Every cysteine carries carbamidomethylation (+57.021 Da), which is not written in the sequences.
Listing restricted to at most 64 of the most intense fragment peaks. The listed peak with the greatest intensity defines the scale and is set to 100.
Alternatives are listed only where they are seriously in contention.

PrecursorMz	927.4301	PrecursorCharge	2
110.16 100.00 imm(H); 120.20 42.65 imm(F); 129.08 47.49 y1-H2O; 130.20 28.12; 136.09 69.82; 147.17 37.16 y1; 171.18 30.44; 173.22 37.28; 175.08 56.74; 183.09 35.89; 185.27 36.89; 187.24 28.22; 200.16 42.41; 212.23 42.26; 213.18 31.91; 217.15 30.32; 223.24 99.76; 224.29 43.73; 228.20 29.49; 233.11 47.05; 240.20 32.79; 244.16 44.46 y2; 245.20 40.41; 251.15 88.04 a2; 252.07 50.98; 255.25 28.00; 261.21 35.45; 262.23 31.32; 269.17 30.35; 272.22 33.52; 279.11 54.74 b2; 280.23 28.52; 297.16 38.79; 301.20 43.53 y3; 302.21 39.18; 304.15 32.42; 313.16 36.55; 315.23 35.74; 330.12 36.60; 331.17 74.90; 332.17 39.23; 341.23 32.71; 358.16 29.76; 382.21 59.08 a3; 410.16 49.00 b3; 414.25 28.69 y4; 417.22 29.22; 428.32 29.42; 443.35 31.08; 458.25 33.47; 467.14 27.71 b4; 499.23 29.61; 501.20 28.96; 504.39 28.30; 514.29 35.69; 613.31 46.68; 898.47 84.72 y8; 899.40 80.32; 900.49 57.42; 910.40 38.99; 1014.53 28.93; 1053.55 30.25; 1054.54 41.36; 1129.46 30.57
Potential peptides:
- YDMGLFNDPYSHLGPK (99%)
Mods: none
Formula: C85H120N20O25S
Precursor mass error: +0.1 ppm
Intensity explained: 26%
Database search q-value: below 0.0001
Stretches of unproven order: Y1-D2, L5-D8, P9-H12

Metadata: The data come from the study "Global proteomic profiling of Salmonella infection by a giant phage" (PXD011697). The sample was taken from Salmonella phage SPN3US. Sample details: material: cells; medium: M9CA medium with glucose. Digest: trypsin. The peptides were measured on Orbitrap Fusion Lumos. The fragment scans are low resolution (about ±0.5 m/z).